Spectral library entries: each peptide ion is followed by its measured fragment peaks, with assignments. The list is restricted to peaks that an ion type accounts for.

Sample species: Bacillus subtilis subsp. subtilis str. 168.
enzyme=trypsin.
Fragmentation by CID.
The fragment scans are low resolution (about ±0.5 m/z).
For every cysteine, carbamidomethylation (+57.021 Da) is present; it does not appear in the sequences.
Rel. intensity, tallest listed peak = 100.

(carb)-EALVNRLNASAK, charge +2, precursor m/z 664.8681
305.31 Th, 11 <y3+>
357.26 Th, 12 <b3+>
490.36 Th, 12 <y5+>
543.59 Th, 18 <y10++>
579.07 Th, 94 <y11++>
656.21 Th, 100 <precursor-H2O++>
873.66 Th, 19 <y8+>
953.58 Th, 13 <b8+>
954.63 Th, 16 <y9-H2O+>
972.66 Th, 22 <y9+>
973.69 Th, 12 <y9+ 13C>
1024.72 Th, 16 <b9+>
1111.75 Th, 16 <b10+>
1182.70 Th, 35 <b11+>
1183.64 Th, 16 <b11+ 13C>
Reliability: fairly high, 85%